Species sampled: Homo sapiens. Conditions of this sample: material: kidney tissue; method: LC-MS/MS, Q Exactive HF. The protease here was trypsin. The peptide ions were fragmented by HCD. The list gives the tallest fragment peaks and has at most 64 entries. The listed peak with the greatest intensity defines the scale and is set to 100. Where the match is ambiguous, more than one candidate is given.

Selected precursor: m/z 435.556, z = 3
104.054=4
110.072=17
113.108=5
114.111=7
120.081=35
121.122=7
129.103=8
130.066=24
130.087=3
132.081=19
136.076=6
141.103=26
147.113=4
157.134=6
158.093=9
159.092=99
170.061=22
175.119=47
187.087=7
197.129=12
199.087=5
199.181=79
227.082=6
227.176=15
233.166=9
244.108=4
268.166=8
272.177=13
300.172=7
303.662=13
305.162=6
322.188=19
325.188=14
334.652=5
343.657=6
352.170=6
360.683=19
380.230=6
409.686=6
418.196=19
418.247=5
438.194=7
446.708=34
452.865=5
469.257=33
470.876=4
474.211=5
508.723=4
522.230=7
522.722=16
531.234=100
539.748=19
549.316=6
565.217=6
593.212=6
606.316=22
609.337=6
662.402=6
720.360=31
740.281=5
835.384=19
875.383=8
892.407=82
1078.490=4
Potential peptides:
1) ILWGN(+0.98)NHFFR, probability 0.98
Modifications: deamidation on N5
Matched intensity: 72%
Bonds covered: 8 of 9
Stretches of unproven order: none
Assignments: 110.07 is Imm-H, 120.08 is Imm-F, 158.09 is y1-NH3, 159.09 is Imm-W, 175.12 is y1, 199.18 is a2, 227.18 is b2, 244.11 is internal-WG, 272.18 is internal-LW-CO, 300.17 is internal-LW, 303.66 is y4 2+, 305.16 is y2-NH3, 322.19 is y2, 352.17 is y5-NH3 2+, 360.68 is y5 2+, 409.69 is y6-NH3 2+, 418.20 is y6 2+, 438.19 is y7-NH3 2+, 446.71 is y7 2+, 469.26 is y3, 531.23 is y8-NH3 2+, 539.75 is y8 2+, 606.32 is y4, 720.36 is y5, 835.38 is y6, 875.38 is y7-NH3, 892.41 is y7, 1078.49 is y8